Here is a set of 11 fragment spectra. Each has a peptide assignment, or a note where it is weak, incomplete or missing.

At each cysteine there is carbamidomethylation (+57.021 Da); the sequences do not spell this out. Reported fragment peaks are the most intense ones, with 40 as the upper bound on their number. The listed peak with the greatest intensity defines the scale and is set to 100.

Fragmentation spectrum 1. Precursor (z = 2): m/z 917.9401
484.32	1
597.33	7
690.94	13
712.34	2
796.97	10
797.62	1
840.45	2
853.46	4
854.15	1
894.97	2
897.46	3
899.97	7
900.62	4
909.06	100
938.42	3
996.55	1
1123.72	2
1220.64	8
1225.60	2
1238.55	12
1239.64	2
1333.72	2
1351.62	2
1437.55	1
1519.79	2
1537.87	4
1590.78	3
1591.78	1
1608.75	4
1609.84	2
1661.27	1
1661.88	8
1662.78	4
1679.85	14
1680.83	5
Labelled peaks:
484.32 y4
597.33 y5
690.94 y12 2+
712.34 y6
796.97 y14 2+
840.45 b15 2+
853.46 y15 2+
897.46 b8
909.06 precursor-H2O 2+
938.42 y8
1220.64 b11-H2O
1238.55 b11
1239.64 b11 M+1
1333.72 b12-H2O
1351.62 b12
1519.79 b13-H2O
1537.87 b13
1590.78 b14-H2O
1608.75 b14
1609.84 b14 M+1
1661.88 b15-H2O
1679.85 b15
1680.83 b15 M+1
Top candidate: ELPDANTRPEDLWAAH [99%]

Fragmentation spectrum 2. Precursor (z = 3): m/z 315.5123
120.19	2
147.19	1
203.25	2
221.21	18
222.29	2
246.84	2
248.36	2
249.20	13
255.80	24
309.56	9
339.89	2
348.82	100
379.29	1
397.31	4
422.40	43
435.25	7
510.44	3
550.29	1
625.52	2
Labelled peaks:
120.19 F immonium
147.19 y1
221.21 a2
249.20 b2
255.80 y4 2+
309.56 precursor-H2O 3+
348.82 y6 2+
397.31 y3
422.40 y7 2+
435.25 b4
510.44 y4
625.52 y5
Top candidate: TFAN(+0.98)ILHK [99%]

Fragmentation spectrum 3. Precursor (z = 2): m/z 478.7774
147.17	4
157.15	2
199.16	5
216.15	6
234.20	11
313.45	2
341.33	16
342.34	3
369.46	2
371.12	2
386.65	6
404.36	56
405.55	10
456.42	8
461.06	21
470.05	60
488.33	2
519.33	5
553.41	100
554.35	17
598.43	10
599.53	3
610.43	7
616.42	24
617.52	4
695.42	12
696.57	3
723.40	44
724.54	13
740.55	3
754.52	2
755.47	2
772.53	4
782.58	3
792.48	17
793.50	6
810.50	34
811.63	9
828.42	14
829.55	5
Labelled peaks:
147.17 y1
157.15 a2
216.15 y2-H2O
234.20 y2
313.45 a3
341.33 b3
404.36 y4
405.55 y4 M+1
470.05 precursor-H2O 2+
519.33 y5
553.41 b5
554.35 b5 M+1
598.43 y6-H2O
599.53 y6-H2O M+1
610.43 b6
616.42 y6
617.52 y6 M+1
723.40 b7
724.54 b7 M+1
754.52 y7-H2O
755.47 y7-NH3
772.53 y7
782.58 a8
792.48 b8-H2O
810.50 b8
811.63 b8 M+1
Top candidate: ALRPN(+0.98)GLSK [99%]

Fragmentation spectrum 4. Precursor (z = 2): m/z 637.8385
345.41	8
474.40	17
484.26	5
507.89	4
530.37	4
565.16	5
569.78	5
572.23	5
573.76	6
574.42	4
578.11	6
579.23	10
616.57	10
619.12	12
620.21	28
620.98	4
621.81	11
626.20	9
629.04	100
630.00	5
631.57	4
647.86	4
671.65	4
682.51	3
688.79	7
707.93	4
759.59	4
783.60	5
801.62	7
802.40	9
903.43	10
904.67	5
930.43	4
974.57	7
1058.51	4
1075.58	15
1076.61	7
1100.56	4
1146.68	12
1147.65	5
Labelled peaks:
345.41 y3
474.40 y4
629.04 precursor-H2O 2+
783.60 b8-H2O
801.62 b8
802.40 y7
903.43 y8
930.43 b9
974.57 y9
1058.51 y10-NH3
1075.58 y10
1076.61 y10 M+1
1100.56 b11
1146.68 y11
1147.65 y11 M+1
Top candidate: KATATNVDEAVR [99%]

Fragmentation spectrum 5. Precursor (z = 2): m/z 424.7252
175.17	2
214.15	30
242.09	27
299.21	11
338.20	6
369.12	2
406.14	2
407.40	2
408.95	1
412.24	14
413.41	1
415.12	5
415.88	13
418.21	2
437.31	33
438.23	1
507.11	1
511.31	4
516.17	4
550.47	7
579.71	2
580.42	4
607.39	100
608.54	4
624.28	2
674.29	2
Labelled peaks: nothing assigned
Top candidate: none found

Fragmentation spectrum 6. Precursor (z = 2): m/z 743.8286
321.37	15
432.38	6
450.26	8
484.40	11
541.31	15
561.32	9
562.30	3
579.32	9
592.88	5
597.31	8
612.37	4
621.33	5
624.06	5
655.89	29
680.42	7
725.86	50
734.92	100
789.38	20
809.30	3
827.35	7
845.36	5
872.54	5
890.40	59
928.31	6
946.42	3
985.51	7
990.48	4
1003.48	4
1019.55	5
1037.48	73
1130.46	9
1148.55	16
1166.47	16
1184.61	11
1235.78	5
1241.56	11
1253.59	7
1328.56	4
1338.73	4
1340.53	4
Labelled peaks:
321.37 y3
450.26 b5
484.40 y4
541.31 y5
579.32 b6-H2O
592.88 y10 2+
597.31 b6
612.37 y11-H2O 2+
621.33 y11 2+
655.89 y12-H2O 2+
680.42 b7-H2O
734.92 precursor-H2O 2+
789.38 y7
827.35 b8-H2O
845.36 b8
872.54 y8-H2O
890.40 y8
928.31 b9-H2O
946.42 b9
985.51 b10-H2O
1003.48 b10
1019.55 y9-H2O
1037.48 y9
1148.55 b11-H2O
1166.47 b11
1184.61 y10
1241.56 y11
1253.59 b12
1328.56 y12
1340.53 b13
Top candidate: ASSGFFTM(+15.99)TGYSSK [99%]

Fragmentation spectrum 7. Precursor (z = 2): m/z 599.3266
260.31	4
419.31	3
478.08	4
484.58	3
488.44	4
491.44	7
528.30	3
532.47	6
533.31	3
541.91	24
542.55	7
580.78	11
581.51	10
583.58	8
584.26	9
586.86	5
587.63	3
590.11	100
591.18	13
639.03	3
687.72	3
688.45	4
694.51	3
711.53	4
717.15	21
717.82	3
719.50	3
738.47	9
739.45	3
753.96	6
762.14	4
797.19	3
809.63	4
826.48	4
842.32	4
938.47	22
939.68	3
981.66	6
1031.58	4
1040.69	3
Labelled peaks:
260.31 y2
419.31 y7 2+
488.44 y4
491.44 y9 2+
541.91 y10 2+
583.58 y5-H2O
590.11 precursor-H2O 2+
738.47 y6
739.45 y6 M+1
809.63 b8
938.47 b9
981.66 y9
Top candidate: DTGSVHLVELK [99%]

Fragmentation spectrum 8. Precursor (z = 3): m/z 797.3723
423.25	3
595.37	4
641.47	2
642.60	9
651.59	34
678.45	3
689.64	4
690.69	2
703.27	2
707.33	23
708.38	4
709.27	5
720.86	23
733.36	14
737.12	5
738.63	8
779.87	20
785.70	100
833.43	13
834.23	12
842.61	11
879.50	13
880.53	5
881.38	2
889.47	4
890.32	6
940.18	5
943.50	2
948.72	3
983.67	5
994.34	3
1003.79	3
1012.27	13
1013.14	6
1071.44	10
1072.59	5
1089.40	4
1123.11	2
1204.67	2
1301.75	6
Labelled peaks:
595.37 b6-H2O
642.60 b13 2+ or y13-H2O 2+
651.59 y13 2+
707.33 y7
708.38 y7 M+1
720.86 y22 3+
833.43 b17-H2O 2+
842.61 b17 2+
879.50 y9
880.53 y9 M+1
889.47 y18 2+
940.18 y19 2+
943.50 b10-H2O
994.34 y10
1012.27 y21 2+
1071.44 b11-H2O or y22-H2O 2+
1204.67 y12
1301.75 y13
Top candidate: ETHGSTSSSSKPPLDGN(+0.98)NKGSSSK [70%]; or ETHGSTSSSSKPPLDGNN(+0.98)KGSSSK [20%]
The fragments leave the site open.

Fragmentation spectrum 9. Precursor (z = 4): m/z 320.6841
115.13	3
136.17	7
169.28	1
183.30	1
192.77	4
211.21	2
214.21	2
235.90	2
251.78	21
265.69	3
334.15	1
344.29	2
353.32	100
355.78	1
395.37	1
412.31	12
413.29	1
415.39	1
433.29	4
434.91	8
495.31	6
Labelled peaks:
136.17 Y immonium
235.90 y6 3+
353.32 y6 2+
412.31 b4
413.29 b4 M+1
434.91 y7 2+
495.31 y4
Top candidate: SKPVYPLPHNK [80%]

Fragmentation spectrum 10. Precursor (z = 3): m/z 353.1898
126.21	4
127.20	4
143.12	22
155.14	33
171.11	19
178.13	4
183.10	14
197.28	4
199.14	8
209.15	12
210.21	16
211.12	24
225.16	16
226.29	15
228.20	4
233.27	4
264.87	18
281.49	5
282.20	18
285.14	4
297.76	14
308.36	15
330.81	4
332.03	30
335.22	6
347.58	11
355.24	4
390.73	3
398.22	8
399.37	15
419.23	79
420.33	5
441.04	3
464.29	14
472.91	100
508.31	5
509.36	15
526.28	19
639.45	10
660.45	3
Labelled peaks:
210.21 y3 2+
233.27 a2
330.81 y5 2+
347.58 precursor-H2O 3+
398.22 b3
399.37 y6 2+
419.23 y3
420.33 y3 M+1
472.91 y7 2+
639.45 b5
660.45 y5
Top candidate: IFHLQPM(+15.99)R [35%]; or LFHLQPM(+15.99)R [35%]
The sequence fits with Ile and with Leu.

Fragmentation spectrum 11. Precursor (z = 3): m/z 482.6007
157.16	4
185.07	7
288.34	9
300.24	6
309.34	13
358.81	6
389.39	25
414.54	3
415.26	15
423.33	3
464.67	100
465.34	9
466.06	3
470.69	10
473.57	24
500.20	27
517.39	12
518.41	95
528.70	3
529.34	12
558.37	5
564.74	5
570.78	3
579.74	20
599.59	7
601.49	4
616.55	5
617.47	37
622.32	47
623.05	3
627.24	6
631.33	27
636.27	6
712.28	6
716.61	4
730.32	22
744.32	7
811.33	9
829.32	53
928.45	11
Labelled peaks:
185.07 b2
288.34 y2
300.24 b3
309.34 y5 2+
358.81 y6 2+
389.39 y3
415.26 b8 2+
423.33 y7 2+
464.67 b9 2+
473.57 y8 2+
500.20 b5
518.41 y4
529.34 b10 2+
570.78 b11-H2O 2+
579.74 b11 2+
601.49 b6
617.47 y5
622.32 y11-H2O 2+
631.33 y11 2+
636.27 b12 2+
712.28 b7-H2O
716.61 y6
730.32 b7
829.32 b8
928.45 b9
Top candidate: ALDSITEVVQ(+0.98)TIR [99%]

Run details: Derived from Arabidopsis thaliana. Cleavage enzyme: trypsin. The mass spectrometer was LTQ Orbitrap. MS2 resolution: low (0.5 m/z tolerance).